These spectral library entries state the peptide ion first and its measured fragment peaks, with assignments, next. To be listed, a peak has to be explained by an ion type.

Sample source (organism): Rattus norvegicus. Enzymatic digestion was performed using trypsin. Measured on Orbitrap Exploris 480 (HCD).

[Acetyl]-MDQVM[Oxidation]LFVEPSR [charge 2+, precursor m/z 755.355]
peak 120.081 26 <Imm-F>
peak 146.063 11 <a1>
peak 174.058 19 <b1>
peak 175.119 11 <y1>
peak 200.140 4 <int. QV-CO>
peak 228.134 4 <int. QV>
peak 244.092 92 <int. DQ>
peak 289.085 21 <b2>
peak 342.176 6 <y3-NH3>
peak 343.159 9 <int. DQV>
peak 359.204 100 <y3>
peak 417.143 57 <b3>
peak 488.246 55 <y4>
peak 516.212 81 <b4>
peak 587.315 31 <y5>
peak 734.383 46 <y6>
Confidence: confident, 99%

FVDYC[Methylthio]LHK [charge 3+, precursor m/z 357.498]
peak 110.071 20 <Imm-H>
peak 120.081 100 <Imm-F>
peak 129.102 42 <y1-H2O>
peak 130.086 21 <y1-NH3>
peak 136.076 17 <Imm-Y>
peak 147.113 31 <y1>
peak 219.149 16 <a2>
peak 266.160 4 <y2-H2O>
peak 284.172 10 <y2>
peak 355.159 6 <y5²⁺>
peak 412.674 6 <y6²⁺>
peak 546.251 15 <y4>
peak 709.315 9 <y5>
peak 824.342 12 <y6>
Confidence: confident, 99%

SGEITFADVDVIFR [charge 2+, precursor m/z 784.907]
peak 120.081 94 <Imm-F>
peak 145.061 20 <b2>
peak 175.119 37 <y1>
peak 274.103 87 <b3>
peak 488.240 15 <b5>
peak 649.369 16 <y5>
peak 863.463 41 <y7>
peak 934.502 73 <y8>
peak 1081.569 77 <y9>
peak 1182.617 100 <y10>
Confidence: confident, 99%

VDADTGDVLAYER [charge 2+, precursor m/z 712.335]
peak 136.076 57 <Imm-Y>
peak 175.119 33 <y1>
peak 187.107 39 <a2>
peak 215.102 92 <b2>
peak 284.197 36 <int. VLA>
peak 401.165 23 <b4>
peak 467.224 24 <y3>
peak 538.262 49 <y4>
peak 651.346 61 <y5>
peak 750.414 42 <y6>
peak 865.439 37 <y7>
peak 922.462 100 <y8>
peak 1023.508 91 <y9>
peak 1138.535 53 <y10>
peak 1209.580 64 <y11>
peak 1324.606 32 <y12>
Confidence: probable, 90%